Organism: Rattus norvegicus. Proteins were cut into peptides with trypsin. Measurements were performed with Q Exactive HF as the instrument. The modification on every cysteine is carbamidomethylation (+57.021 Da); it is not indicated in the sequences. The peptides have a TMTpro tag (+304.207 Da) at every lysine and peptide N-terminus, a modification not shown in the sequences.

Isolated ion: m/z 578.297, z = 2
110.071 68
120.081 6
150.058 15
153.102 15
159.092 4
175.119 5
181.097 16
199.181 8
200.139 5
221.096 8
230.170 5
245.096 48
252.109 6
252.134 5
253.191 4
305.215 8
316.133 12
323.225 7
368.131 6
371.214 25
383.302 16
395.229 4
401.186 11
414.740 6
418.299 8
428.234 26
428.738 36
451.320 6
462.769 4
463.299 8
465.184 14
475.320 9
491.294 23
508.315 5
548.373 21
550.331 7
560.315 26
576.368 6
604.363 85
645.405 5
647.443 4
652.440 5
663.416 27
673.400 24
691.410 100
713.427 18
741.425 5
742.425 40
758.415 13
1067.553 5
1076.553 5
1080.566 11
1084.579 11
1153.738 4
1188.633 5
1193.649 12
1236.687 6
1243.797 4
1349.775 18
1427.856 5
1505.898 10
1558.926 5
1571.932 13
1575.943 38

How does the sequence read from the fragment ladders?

The precursor, m/z 578.297 with charge state 2+, has neutral mass 1154.579 Da.

y ions: C-terminus first, starting mass water plus a proton (19.018):
y1 150.058: +131.040 = M
y2 221.096: +71.038 = A
y3 368.131: +147.035 = M(+15.99)
y4 465.184: +97.053 = P
MH+ exceeds the last y ion by 690.40, corresponding to a gap, not read here

b ladder from the N-terminus, baseline proton = 1.007:
b1 491.294: +490.287 = W with the terminal +304.21
b3 691.410: +200.116 = perhaps L/I + S, or T + V (order unknown)

The steps fix W[gap 200.116]PM[+15.9949]AM, where a mass stands for residues that they leave open.

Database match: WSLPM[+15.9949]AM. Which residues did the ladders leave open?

The gap of 200.116 is SL, calculated 200.116.
The whole peptide comes to 1154.579 Da, against 1154.579 measured.

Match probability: 0.95
Peak identities: 150.06 y1, 159.09 imm W, 221.10 y2, 305.22 whole tag, 316.13 int PM[+15.9949]A, 368.13 y3, 401.19 y4-CH4SO, 463.30 a1, 465.18 y4, 491.29 b1, 550.33 a2, 560.32 b2-H2O, 663.42 a3, 673.40 b3-H2O, 691.41 b3